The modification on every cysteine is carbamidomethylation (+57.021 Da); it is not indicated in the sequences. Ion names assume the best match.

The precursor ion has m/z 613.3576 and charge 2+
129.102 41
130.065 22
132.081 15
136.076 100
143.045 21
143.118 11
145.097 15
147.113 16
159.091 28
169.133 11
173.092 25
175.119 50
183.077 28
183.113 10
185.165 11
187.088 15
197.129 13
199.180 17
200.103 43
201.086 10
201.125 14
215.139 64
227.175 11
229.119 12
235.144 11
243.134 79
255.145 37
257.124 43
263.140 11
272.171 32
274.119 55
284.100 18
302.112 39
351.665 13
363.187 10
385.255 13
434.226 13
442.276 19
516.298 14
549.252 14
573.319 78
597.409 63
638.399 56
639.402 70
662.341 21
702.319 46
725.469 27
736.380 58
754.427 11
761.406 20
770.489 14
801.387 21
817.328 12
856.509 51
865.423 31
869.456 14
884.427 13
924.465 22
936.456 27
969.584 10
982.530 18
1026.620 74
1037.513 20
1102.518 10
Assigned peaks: 175.119 y1 +R, 597.409 y5, 725.469 y6 +Q, 856.509 y7 +M, 969.584 y8 +L, 1026.620 y9 +G, 200.103 b2 +AQ, 257.124 b3 +G, 183.077 b2-NH3
Proposed peptide: AQGLMQPILVR (prob. 0.99)
PTMs: none; Mass error: -0.5 ppm; Intensity explained: 21%; Bond coverage: 6 of 10; Protein's organism: Cupriavidus metallidurans; Precursor neutral mass: 1224.701 Da; Order not shown by the fragments: A1-Q2, P7-V10
Apparently also in the isolation window: KGSGEGWVTAEYGMLPR, charge 3, m/z 613.30; its peaks: 272.171 y2, 385.255 y3, 516.298 y4, 573.319 y5, 702.319 b7, 736.380 y6, 801.387 b8, 865.423 y7, 936.456 y8, 1037.513 y9, 1102.518 b11

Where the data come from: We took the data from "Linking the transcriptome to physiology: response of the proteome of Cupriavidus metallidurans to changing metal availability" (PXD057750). The material is from Cupriavidus metallidurans CH34. Recorded for this sample: medium: Tris-buffered mineral salt medium with sodium gluconate. The protein sample was treated with trypsin for digestion. Spectra were acquired by HCD fragmentation; the instrument was Orbitrap Exploris 480.